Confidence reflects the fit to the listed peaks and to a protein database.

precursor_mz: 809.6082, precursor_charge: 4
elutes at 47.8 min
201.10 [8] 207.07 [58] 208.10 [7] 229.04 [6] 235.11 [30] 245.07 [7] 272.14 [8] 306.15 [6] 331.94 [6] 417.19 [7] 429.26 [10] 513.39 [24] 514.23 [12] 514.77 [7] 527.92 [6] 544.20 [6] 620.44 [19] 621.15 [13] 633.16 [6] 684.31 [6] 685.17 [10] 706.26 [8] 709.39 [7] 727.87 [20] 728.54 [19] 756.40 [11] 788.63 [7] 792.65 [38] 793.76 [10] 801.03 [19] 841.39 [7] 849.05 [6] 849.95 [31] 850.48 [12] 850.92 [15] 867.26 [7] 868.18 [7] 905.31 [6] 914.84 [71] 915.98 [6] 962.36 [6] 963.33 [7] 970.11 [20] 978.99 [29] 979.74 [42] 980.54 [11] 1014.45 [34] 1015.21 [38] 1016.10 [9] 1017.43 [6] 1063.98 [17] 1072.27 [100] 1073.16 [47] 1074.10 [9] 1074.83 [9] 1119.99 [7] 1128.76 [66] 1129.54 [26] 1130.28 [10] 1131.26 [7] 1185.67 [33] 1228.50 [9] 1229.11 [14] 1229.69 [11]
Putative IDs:
1) AYADDDESLLDAEEDESQPDRDQDLKPR	near certain, 99%
Mods: none
Chemical formula: C132H203N37O58
Theoretical neutral mass: 3234.4073 Da
Error: -1.1 ppm
Share of listed intensity explained: 53%
Bond coverage: 17 of 27
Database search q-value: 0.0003
Observed mass: 3234.404 Da
Cleavage: one end was not made by the enzyme
Residues the ladder does not order: A1-Y2, D4-E7, P19-D22, Q23-D24, L25-K26, P27-R28
Marked peaks: y18++ at 1072.27 | y15++ at 914.84 | y19++ at 1128.76 | a2 at 207.07 | y13++ at 792.65 | y17++ at 1014.45 | y14++ at 849.95 | b2 at 235.11 | y16++ at 978.99 | y4 at 513.39 | y12++ at 727.87 | y16-H2O++ at 970.11 | y10++ at 620.44 | y6 at 756.40 | y21++ at 1228.50 | y2 at 272.14 | b8 at 867.26 | b3 at 306.15 | b9-H2O at 962.36 | b6-H2O at 633.16 | y11++ at 684.31

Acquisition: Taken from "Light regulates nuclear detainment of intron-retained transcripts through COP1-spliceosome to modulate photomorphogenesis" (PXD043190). The sample was obtained from Arabidopsis thaliana. Conditions of this sample: genotype: DCS5 overexpression (YFP tag); treatment: immunoprecipitation bait DCS5 (YFP tag). The sample was digested using trypsin. Fragmentation: HCD; instrument: Orbitrap Fusion. Fragment tolerance: 0.5 m/z.